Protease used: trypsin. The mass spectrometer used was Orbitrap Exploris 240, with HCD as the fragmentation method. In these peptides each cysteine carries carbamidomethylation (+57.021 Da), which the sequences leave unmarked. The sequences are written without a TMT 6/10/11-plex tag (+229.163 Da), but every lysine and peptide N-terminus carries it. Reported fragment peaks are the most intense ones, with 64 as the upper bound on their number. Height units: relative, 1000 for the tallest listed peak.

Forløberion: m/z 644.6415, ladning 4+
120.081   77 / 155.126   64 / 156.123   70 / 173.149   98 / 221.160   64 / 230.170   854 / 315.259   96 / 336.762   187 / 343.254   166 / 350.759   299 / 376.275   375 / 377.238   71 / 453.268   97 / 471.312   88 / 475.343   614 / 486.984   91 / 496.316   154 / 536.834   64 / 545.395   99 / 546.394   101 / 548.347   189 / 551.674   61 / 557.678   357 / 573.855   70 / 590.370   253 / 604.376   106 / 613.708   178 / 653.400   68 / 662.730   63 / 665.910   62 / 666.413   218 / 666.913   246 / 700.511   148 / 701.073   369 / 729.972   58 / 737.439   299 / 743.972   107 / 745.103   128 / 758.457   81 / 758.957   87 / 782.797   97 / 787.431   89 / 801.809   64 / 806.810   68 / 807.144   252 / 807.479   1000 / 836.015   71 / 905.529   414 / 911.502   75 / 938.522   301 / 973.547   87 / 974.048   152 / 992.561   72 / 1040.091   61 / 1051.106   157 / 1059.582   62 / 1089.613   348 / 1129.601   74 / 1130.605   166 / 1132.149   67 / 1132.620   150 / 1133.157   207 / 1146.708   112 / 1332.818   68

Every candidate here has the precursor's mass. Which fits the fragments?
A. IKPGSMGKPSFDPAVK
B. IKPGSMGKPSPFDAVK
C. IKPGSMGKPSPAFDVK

C, peptide IKPGSMGKPSPAFDVK.

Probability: 99%
Fragment annotation: [(120.081, "F immonium"), (230.170, "whole tag"), (315.259, "a1+"), (343.254, "b1+"), (350.759, "b2++"), (376.275, "y1+"), (453.268, "y6++"), (471.312, "b5++"), (475.343, "y2+"), (496.316, "b8+++"), (536.834, "b6++"), (557.678, "b10+++"), (590.370, "y3+"), (613.708, "b12+++"), (662.730, "b13+++"), (700.511, "b2+"), (701.073, "b14+++"), (737.439, "y4+"), (743.972, "b8++"), (745.103, "y15+++"), (787.431, "internal PGSMGK"), (836.015, "b10++"), (905.529, "y6+"), (938.522, "y14++"), (992.561, "y7+"), (1051.106, "b14++"), (1089.613, "y8+")]